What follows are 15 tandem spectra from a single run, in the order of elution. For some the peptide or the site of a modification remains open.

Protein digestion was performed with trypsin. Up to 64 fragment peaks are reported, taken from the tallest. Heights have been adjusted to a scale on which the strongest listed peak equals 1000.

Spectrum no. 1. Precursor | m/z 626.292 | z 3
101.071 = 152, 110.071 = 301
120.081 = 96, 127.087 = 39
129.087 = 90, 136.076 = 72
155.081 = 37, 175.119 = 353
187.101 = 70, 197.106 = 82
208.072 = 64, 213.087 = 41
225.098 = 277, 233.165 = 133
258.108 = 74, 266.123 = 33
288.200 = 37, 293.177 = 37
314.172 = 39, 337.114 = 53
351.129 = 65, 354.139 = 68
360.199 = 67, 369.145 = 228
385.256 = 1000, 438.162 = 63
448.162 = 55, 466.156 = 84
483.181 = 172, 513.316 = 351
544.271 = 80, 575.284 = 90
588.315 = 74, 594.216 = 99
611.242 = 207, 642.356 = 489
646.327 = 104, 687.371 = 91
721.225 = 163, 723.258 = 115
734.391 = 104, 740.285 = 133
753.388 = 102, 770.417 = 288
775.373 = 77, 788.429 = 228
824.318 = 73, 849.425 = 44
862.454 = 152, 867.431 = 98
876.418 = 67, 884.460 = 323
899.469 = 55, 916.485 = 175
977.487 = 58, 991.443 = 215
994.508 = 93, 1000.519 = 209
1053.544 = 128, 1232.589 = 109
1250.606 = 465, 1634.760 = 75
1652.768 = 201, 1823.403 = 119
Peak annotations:
y1+ +R	175.119
y3+ +NA	360.199
y5+ +LD	588.315
y7+ +TV	788.429
y8+ +Q	916.485
y9+ +H	1053.544
y14+	1652.768
b2+ +SH	225.098
b7+	824.318
y7-H2O+	770.417
y14-H2O+	1634.760
a2+	197.106
imm(Q)	101.071
imm(H)	110.071
imm(Y)	136.076
Potential peptides:
* SHGSYEYHQTVLDNAR (0.99)

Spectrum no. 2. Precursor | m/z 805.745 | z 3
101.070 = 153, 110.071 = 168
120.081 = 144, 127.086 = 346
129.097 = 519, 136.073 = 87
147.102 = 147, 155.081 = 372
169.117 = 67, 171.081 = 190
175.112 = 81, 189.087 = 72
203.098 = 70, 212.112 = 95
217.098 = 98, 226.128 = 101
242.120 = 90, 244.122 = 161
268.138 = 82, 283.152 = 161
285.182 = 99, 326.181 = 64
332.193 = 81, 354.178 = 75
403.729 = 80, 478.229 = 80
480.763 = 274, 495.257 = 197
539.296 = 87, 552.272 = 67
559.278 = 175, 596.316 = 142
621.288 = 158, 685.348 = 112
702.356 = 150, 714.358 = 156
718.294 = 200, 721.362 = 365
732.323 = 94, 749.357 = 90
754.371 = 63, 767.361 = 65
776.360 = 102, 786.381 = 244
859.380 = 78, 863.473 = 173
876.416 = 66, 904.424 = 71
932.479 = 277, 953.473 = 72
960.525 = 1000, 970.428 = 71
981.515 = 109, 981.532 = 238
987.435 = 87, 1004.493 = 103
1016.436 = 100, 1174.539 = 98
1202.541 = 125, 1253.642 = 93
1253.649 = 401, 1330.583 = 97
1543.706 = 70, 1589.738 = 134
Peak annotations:
y5+	539.296
y6+ +G	596.316
y8++ +PI	403.729
y9+ +G	863.473
y10+ +P	960.525
y10++	480.763
y15++	685.348
y20++	932.479
y22++ +SG	1004.493
y24+++ +GP	721.362
b2+ +GP	155.081
b6+	495.257
b7+ +G	552.272
a2+	127.086
imm(H)	110.071
Potential peptides:
* GPVGPSGPPGKDGASGHPGPIGPP(ox)GPR (0.35)

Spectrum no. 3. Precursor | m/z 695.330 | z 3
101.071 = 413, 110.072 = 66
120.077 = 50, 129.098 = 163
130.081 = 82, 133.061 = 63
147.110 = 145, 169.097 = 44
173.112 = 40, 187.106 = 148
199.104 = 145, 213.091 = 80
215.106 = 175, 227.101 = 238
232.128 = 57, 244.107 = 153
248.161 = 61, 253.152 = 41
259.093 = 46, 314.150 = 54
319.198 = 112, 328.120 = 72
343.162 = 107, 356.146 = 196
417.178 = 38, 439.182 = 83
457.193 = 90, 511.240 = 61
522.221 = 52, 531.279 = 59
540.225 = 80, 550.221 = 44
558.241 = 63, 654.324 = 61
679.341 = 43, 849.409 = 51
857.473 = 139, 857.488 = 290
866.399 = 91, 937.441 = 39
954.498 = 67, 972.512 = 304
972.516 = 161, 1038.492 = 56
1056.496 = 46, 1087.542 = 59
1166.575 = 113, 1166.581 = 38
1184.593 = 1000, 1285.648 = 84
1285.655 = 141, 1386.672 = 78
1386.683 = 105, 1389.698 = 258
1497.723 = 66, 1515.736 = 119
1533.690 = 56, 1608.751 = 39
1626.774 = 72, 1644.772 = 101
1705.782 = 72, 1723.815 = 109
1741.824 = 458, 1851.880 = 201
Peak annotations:
y1+ +K	147.110
y2+ +T	248.161
y3+ +A	319.198
y5+ +PD	531.279
y8+ +GRL	857.488
y9+ +N(deam)	972.512
y10+ +D	1087.542
y11+ +P	1184.593
y12+ +T	1285.648
y13+ +T	1386.683
y14+ +E	1515.736
y15+ +E	1644.772
y16+ +P	1741.824
b2+ +VD	215.106
b3+ +Q	343.162
y9-H2O+	954.498
y11-H2O+	1166.581
y14-H2O+	1497.723
y15-H2O+	1626.774
y16-H2O+	1723.815
y17-H2O+	1851.880
a2+	187.106
int EE	259.093
int PEE	356.146
int PEET	457.193
int PEETT	558.241
int PDN(deam)GRL	654.324
imm(Q)	101.071
Potential peptides:
* VDQPEETTPDN(deam)GRLPDATK (0.99)

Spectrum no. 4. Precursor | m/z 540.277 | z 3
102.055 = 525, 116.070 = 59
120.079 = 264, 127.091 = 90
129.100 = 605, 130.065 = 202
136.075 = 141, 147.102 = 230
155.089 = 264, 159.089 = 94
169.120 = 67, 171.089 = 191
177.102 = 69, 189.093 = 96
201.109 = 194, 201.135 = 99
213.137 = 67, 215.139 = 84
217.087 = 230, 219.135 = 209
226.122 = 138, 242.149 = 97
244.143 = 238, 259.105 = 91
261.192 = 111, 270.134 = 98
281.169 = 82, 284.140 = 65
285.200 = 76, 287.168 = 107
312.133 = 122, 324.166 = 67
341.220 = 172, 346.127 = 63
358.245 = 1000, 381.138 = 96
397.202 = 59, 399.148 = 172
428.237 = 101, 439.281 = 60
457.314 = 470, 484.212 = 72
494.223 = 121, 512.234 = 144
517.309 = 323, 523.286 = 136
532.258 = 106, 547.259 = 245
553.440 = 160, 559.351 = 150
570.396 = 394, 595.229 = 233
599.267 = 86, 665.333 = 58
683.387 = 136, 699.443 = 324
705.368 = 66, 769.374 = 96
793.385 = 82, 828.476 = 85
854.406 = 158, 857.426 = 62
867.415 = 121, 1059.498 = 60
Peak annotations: nothing assigned
Potential peptides: no confident match

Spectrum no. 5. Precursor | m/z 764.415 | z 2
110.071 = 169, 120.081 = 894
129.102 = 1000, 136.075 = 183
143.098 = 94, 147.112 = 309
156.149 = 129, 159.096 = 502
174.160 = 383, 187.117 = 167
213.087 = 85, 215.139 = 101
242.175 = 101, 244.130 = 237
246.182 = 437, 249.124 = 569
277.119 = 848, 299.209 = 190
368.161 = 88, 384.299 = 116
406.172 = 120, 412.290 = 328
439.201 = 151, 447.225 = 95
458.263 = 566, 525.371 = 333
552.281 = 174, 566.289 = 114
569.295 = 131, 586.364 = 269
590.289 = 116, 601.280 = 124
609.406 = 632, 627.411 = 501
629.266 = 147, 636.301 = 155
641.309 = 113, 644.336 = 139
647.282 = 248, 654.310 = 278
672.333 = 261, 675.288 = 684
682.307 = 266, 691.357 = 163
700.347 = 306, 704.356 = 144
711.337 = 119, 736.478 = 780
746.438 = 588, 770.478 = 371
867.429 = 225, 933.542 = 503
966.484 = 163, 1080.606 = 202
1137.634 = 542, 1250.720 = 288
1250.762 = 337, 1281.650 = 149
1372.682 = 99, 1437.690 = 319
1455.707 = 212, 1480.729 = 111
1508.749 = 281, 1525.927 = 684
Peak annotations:
y1+ +K	147.112
y2+ +V	246.182
y4+ +PD	458.263
y5+ +K	586.364
y7+ +AL	770.478
y8+ +Y	933.542
y9+ +F	1080.606
y10+ +G	1137.634
y11+ +L	1250.720
b2+ +FE	277.119
b4+ +LG	447.225
b11+	1281.650
y1-H2O+	129.102
a2+	249.124
int GFY	368.161
int GFYA	439.201
imm(F)	120.081
imm(Y)	136.075
Potential peptides:
* FELGFYALKPDVK picked at isotope +1 (0.99)

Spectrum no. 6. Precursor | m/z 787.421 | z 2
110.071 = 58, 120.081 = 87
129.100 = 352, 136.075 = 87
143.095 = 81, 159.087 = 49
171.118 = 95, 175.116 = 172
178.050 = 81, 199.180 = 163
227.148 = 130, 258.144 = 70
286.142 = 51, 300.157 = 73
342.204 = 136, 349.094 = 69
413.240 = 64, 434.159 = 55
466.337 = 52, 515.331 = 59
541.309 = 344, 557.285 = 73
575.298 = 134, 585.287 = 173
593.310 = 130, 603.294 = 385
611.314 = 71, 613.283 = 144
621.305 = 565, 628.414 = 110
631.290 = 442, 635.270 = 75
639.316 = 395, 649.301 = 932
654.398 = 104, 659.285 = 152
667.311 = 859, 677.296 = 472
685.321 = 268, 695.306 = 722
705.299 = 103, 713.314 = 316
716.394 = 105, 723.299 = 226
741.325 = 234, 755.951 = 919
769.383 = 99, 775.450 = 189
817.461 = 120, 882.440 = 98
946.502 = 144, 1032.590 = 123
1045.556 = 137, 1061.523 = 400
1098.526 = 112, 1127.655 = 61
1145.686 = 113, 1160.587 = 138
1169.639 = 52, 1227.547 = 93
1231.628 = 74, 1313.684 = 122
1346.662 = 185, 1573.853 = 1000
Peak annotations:
y1+ +R	175.116
y5+	541.309
y6+ +I	654.398
y7+ +Y	817.461
y8+ +E	946.502
y9+ +D	1061.523
y10+ +V	1160.587
y11+ +A	1231.628
y12+ +D	1346.662
b3+ +LLD	342.204
b4+ +A	413.240
a2+	199.180
imm(Y)	136.075
Potential peptides:
* LLDAVDEYIPTPAR picked at isotope +1 (0.99)

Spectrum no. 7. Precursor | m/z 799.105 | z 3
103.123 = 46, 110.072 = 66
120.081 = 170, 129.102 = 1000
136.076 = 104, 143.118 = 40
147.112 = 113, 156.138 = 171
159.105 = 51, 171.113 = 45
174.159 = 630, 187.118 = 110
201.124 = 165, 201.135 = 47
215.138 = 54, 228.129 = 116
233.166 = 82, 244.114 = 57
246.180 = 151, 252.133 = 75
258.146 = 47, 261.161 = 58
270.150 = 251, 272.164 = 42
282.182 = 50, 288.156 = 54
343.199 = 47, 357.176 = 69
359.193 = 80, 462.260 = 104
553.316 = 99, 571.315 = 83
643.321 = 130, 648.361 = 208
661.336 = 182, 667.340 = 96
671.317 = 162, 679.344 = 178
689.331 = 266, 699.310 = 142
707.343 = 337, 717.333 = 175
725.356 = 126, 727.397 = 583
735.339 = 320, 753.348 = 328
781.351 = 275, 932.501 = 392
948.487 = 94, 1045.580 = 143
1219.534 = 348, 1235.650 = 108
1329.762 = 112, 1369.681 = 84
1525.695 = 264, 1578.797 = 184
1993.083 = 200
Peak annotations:
y1+ +K	147.112
y2+ +V	246.180
y4+ +TD	462.260
y6+ +SV	648.361
y9+ +GNI	932.501
y10+ +L	1045.580
y13+ +GNL	1329.762
y19+	1993.083
b2+ +IS	201.124
b3+ +S	288.156
b12+	1235.650
y1-H2O+	129.102
y3-H2O+	343.199
y5-H2O++	272.164
b3-H2O+	270.150
int SSIA	359.193
imm(H)	110.072
Potential peptides:
* ISSIAVIDHQGNLLGNISVTDVK picked at isotope +2 (0.98)

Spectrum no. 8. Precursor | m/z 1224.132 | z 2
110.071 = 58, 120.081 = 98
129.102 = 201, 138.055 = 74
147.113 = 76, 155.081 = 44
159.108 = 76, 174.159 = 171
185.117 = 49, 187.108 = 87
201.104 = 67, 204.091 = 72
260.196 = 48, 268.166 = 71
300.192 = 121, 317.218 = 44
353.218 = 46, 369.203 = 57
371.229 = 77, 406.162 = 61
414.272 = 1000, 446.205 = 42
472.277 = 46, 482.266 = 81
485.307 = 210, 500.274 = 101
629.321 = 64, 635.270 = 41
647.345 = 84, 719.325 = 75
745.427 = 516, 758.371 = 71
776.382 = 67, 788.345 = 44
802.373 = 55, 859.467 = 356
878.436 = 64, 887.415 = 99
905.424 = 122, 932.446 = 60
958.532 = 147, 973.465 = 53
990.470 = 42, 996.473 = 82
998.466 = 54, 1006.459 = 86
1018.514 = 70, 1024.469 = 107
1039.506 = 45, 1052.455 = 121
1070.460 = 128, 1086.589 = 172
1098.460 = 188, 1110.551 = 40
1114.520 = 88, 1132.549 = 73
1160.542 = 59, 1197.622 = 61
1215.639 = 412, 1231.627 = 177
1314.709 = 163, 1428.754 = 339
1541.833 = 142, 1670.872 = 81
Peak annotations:
y1+ +K	147.113
y2+ +L	260.196
y3+ +G	317.218
y4+ +P	414.272
y5+ +A	485.307
y7+ +PY	745.427
y8+ +N	859.467
y9+ +V	958.532
y10+ +Q	1086.589
y11+ +E	1215.639
y12+ +V	1314.709
y13+ +N	1428.754
y14+ +L	1541.833
y15+ +E	1670.872
b2+ +SV	187.108
b3+ +L	300.192
b4+ +A	371.229
b5+ +E	500.274
b6+ +F	647.345
b7+ +E	776.382
b8+ +E	905.424
b9+ +L	1018.514
b10+ +N	1132.549
b11+ +V	1231.627
y1-H2O+	129.102
y11-H2O+	1197.622
b4-H2O+	353.218
b5-H2O+	482.266
b6-H2O+	629.321
b7-H2O+	758.371
b8-H2O+	887.415
a5+	472.277
int PG	155.081
int PGL	268.166
int EFE	406.162
int NPYA	446.205
imm(F)	120.081
Potential peptides:
* SVLAEFEELNVEQVNPYAPGLK picked at isotope +1 (0.99)

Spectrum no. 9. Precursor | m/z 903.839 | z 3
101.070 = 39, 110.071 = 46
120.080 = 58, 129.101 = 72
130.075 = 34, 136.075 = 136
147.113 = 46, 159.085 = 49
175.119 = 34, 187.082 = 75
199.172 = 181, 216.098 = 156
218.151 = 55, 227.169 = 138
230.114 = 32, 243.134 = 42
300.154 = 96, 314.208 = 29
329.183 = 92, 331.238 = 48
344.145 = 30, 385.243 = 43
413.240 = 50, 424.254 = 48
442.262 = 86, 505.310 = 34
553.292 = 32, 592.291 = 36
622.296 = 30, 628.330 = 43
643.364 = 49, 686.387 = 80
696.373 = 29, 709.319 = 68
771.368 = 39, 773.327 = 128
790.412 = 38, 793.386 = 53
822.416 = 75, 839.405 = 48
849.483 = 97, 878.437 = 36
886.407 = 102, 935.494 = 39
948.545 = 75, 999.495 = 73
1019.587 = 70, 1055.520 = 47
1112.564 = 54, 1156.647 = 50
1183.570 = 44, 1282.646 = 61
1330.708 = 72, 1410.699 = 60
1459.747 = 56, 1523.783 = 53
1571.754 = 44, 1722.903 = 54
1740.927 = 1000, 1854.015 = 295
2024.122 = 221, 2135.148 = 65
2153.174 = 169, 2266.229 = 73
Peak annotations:
y1+ +K	147.113
y2+ +A	218.151
y3+ +I	331.238
y8+	849.483
y9+ +V	948.545
y10+ +A	1019.587
y11+ +H	1156.647
y13+ +SS	1330.708
y14+ +E	1459.747
y17+ +PAL	1740.927
y18+ +I	1854.015
y20+ +GI	2024.122
y21+ +E	2153.174
y22+ +L	2266.229
b3+ +LLS	314.208
b4+ +Q	442.262
y1-H2O+	129.101
y17-H2O+	1722.903
y21-H2O+	2135.148
b4-H2O+	424.254
int SQ	216.098
int LE	243.134
int LEG	300.154
int LSQ	329.183
int LEGI	413.240
imm(Q)	101.070
imm(H)	110.071
imm(Y)	136.075
Potential peptides:
* LLSQLEGIIPALESSHAVYGAVQIAK picked at isotope +2 (0.99)

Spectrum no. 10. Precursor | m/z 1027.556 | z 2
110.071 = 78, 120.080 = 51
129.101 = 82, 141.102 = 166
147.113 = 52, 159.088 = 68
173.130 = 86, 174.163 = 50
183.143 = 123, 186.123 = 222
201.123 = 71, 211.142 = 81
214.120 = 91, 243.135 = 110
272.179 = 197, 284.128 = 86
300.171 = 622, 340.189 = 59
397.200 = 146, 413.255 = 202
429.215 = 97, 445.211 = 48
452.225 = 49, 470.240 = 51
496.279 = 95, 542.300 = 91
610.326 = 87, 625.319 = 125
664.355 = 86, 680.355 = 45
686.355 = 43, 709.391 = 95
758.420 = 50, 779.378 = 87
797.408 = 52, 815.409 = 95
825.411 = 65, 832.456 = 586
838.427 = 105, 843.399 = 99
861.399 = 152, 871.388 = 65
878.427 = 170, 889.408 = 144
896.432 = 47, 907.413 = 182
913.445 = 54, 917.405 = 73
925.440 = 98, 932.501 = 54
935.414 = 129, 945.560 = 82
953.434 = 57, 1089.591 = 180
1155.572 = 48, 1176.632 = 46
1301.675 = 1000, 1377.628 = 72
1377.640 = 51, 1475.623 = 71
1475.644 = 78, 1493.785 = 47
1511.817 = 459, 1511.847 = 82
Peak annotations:
y1+ +K	147.113
y7+	832.456
y10+ +GSL	1089.591
y12+ +PD	1301.675
y14+ +PL	1511.817
b2+ +IW	300.171
b3+ +L	413.255
b4+ +E	542.300
a2+	272.179
int SL-CO	173.130
int SL	201.123
int LE	243.135
int LEP	340.189
int WLE	429.215
int PAFE	445.211
int PAFEIQ	686.355
imm(F)	120.080
Potential peptides:
* IWLEPLPDGSLPAFEIQK picked at isotope +1 (0.90)

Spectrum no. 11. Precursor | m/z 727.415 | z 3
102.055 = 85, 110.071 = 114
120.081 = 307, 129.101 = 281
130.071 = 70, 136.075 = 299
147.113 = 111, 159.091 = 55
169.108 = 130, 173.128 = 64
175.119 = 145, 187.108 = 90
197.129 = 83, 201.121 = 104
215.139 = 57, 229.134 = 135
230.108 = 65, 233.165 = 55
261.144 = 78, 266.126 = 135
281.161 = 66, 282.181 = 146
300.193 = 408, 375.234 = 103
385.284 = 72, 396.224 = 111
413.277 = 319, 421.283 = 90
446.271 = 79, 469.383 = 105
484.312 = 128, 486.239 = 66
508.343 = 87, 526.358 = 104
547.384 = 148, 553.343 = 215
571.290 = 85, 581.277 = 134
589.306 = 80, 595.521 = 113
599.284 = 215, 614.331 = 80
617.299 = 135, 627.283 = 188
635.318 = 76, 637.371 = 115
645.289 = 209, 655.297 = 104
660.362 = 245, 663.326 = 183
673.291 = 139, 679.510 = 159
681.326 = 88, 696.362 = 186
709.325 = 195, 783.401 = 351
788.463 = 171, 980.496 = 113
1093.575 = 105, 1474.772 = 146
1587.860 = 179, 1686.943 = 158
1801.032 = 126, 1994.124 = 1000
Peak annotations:
y1+ +R	175.119
y3+ +SI	375.234
y6+ +GID	660.362
y7+ +K	788.463
y13+	1474.772
y14+ +I	1587.860
y15+ +V	1686.943
y18+ +PPL	1994.124
b3+ +LAP	282.181
int VIS	300.193
int LVIS	413.277
imm(E)	102.055
Potential peptides:
* LAPPLVISEEDLLKGIDSIR picked at isotope +2 (0.90)

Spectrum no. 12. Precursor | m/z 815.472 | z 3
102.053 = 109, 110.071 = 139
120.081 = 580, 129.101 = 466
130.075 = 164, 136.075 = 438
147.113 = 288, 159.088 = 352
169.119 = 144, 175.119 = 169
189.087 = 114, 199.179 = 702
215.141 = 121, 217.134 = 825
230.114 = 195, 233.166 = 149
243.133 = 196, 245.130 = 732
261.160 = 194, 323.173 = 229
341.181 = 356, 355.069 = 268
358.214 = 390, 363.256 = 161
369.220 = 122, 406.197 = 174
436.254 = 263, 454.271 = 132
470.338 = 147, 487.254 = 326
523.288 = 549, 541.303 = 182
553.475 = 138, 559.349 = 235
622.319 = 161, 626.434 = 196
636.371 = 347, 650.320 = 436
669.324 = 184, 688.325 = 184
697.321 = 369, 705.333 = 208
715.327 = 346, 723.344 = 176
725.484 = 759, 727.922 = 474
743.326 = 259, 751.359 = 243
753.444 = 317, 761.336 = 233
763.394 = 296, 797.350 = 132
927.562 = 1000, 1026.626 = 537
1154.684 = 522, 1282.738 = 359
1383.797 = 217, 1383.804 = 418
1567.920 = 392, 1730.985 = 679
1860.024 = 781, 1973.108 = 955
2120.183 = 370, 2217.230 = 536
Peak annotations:
y1+ +K	147.113
y4+ +PIL	470.338
y5+ +R	626.434
y6++ +V	363.256
y8+ +SD	927.562
y9+ +V	1026.626
y10+ +Q	1154.684
y11+ +Q	1282.738
y12+ +T	1383.797
y13++ +A	727.922
y14+ +L	1567.920
y15+ +Y	1730.985
y16+ +E	1860.024
y17+ +L	1973.108
y18+ +F	2120.183
y19+ +P	2217.230
y1-H2O+	129.101
a2+	199.179
int LE-CO	215.141
int PF-CO	217.134
int TQ	230.114
int FL-CO	233.166
int LE	243.133
int PF	245.130
int FL	261.160
int IPF	358.214
int LEY	406.197
int PFLE	487.254
int PFLEY	650.320
imm(F)	120.081
imm(Y)	136.075
Potential peptides:
* LIPFLEYLATQQVSDVRPILK picked at isotope +1 (0.99)

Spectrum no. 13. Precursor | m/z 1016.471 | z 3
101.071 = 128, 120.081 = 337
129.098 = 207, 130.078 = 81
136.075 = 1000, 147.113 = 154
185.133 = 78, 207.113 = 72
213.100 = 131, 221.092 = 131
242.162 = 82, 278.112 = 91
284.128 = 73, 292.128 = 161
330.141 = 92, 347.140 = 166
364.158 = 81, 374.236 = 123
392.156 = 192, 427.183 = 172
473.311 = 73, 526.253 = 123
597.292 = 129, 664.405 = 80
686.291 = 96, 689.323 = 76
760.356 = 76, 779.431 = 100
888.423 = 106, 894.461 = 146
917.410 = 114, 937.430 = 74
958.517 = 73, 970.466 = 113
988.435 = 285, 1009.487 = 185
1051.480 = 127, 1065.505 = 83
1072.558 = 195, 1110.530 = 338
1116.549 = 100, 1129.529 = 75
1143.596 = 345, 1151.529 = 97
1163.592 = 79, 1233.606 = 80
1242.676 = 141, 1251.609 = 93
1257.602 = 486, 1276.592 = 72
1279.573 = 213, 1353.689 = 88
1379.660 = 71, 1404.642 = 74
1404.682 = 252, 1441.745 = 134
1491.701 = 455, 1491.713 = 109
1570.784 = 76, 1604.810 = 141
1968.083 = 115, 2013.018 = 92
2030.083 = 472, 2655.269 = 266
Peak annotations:
y1+ +K	147.113
y5+	664.405
y6+ +D	779.431
y7+ +D	894.461
y8+ +D	1009.487
y9+ +T	1110.530
y10+ +F	1257.602
y11+ +F	1404.682
y12+ +S	1491.701
y13+ +L	1604.810
y17++	1065.505
y22+	2655.269
b2+ +YG	221.092
b3+ +G	278.112
b4+ +N	392.156
b9+	917.410
b10+ +A	988.435
b12+ +YQ	1279.573
y24-H2O++	1404.642
b7-NH3+	686.291
int YQ	292.128
int PDVD	427.183
int PDVDV	526.253
int PDVDVA	597.292
imm(Q)	101.071
imm(F)	120.081
imm(Y)	136.075
Potential peptides:
* YGGNPDVDVAYQYLSFFTDDDEFLKK picked at isotope +1 (0.99)

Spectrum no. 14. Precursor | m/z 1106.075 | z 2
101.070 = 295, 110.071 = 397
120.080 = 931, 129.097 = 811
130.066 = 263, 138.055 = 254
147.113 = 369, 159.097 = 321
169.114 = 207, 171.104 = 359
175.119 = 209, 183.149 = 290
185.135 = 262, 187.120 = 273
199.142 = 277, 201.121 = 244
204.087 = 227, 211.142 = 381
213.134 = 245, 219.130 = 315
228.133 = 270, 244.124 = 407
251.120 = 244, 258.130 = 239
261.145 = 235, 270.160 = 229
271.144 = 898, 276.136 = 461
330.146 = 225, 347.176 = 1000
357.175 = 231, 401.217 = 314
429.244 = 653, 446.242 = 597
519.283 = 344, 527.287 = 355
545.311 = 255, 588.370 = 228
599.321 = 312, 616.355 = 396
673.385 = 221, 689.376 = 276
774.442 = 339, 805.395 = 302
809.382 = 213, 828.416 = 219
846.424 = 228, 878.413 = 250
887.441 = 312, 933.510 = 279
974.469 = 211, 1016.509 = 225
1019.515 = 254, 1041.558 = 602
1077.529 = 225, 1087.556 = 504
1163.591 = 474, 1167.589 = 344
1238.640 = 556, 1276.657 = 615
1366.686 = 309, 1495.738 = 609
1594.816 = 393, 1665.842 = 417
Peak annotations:
y1+ +K	147.113
y5+	588.370
y6+ +W	774.442
y9+ +ETY	1167.589
y10+ +A	1238.640
y11+ +Q	1366.686
y12+ +E	1495.738
y13+ +V	1594.816
y14+ +A	1665.842
y18++	1041.558
b2+ +QF	276.136
b3+ +A	347.176
b4+ +V	446.242
b5+ +V	545.311
b6+ +A	616.355
b3-NH3+	330.146
b6-NH3+	599.321
a1+	101.070
int VEQ	357.175
imm(F)	120.080
Potential peptides:
* QFAVVAVEQAETYWNLITK picked at isotope +1 (0.99)

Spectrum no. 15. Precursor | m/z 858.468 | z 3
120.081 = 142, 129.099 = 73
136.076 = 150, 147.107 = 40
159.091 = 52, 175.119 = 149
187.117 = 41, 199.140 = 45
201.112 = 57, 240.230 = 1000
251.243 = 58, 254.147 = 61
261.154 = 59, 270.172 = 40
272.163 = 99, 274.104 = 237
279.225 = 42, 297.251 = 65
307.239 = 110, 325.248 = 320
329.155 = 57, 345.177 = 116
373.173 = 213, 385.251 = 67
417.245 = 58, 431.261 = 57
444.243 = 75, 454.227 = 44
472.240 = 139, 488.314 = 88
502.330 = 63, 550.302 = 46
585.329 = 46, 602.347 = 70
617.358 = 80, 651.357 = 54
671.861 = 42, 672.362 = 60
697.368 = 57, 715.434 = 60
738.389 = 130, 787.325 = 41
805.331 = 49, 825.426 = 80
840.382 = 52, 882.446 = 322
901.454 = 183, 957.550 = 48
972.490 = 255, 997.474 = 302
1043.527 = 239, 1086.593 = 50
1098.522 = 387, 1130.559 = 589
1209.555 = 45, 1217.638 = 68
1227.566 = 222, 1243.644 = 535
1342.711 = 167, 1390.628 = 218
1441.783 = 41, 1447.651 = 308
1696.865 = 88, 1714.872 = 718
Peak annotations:
y1+ +R	175.119
y4+ +WQL	602.347
y5+ +I	715.434
y7+ +EI	957.550
y8+ +E	1086.593
y9+ +M	1217.638
b3+ +ATV	272.163
b4+ +L	385.251
y4-NH3+	585.329
y11-NH3++	738.389
y14-NH3+	1714.872
b3-H2O+	254.147
imm(F)	120.081
imm(W)	159.091
Potential peptides:
* ATVLIETLPAAFQMEEIIWQLR picked at isotope +1 (0.85)